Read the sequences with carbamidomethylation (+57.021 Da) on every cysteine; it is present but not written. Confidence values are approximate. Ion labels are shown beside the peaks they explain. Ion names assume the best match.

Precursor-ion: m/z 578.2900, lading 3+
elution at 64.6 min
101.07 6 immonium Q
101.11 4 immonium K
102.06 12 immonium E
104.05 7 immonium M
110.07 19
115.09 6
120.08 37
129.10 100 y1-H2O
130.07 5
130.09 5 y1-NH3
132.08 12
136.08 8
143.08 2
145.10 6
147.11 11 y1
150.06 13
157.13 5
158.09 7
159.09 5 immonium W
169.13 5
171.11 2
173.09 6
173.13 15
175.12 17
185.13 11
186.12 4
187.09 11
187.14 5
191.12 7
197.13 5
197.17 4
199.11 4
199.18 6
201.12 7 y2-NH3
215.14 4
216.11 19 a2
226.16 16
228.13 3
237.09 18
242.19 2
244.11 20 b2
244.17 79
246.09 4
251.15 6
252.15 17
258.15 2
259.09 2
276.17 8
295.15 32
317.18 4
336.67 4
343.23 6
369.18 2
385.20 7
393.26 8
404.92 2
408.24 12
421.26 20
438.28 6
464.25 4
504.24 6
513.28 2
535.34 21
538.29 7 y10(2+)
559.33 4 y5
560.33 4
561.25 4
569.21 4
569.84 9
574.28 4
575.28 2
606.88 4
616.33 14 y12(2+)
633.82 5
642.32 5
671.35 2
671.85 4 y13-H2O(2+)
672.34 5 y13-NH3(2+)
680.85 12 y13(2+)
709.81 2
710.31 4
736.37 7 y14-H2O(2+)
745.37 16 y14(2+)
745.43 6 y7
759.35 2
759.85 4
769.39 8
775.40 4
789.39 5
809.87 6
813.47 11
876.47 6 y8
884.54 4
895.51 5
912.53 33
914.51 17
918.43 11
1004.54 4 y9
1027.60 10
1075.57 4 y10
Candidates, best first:
1. GWEEGVAQMSVGQRAK, probability 90%
Precursor error: +6.9 ppm | Matched intensity: 29% | Bond coverage: 9 of 15 | Protein: Peptidyl-prolyl cis-trans isomerase FKBP1A (FKBP1A, P62942) | Residues the ladder does not order: G1-W2, G5-V6, S10-V11, G12-A15

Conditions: Source organism: Homo sapiens. Sample conditions: strain: K562; material: cytoplasmic fraction; extract: total protein; method: nanoLC-MS/MS Q Exactive Plus, data-dependent. Proteins were proteolysed with trypsin. MS2 fragmentation method: HCD.